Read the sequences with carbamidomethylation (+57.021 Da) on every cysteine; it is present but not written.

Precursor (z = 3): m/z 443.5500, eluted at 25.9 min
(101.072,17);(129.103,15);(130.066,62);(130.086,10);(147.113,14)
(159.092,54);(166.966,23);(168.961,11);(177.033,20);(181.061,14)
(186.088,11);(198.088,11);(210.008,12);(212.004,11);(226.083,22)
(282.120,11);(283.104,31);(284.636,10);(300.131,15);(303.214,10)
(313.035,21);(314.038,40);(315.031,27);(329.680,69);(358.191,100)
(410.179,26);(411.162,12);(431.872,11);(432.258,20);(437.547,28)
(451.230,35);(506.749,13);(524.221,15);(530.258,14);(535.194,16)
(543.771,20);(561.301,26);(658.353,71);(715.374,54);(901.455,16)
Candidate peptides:
* QNGQWGPEERK - very strong, 99%
Share of listed intensity explained: 69%; Backbone bonds with an ion: 9 of 10; Protein: Galectin-9 (Lgals9, O08573); Protein's organism: Mus musculus; Observed mass: 1327.628 Da; Residues the ladder does not order: Q1-N2
Labelled peaks:
- y1+, 147.113
- y2+, 303.214
- y3+, 432.258
- y4+, 561.301
- y5+, 658.353
- y5++, 329.680
- y6+, 715.374
- y6++, 358.191
- y7+, 901.455
- y7++, 451.230
- y9++, 543.771
- b3+, 300.131
- y1-H2O+, 129.103
- y1-NH3+, 130.086
- y8-NH3++, 506.749
- b2-NH3+, 226.083
- b3-H2O+, 282.120
- b3-NH3+, 283.104
- b4-H2O+, 410.179
- b4-NH3+, 411.162
- a1+, 101.072
- precursor-H2O+++, 437.547
- internal GQ, 186.088
- imm. W, 159.092

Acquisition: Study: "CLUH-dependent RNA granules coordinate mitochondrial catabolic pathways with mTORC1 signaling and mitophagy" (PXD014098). Sample origin: Mus musculus. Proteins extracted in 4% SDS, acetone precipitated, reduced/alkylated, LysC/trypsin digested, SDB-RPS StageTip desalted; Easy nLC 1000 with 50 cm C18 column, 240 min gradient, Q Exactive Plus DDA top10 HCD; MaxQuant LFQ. Digestion was done with trypsin. The peptide ions were fragmented by HCD.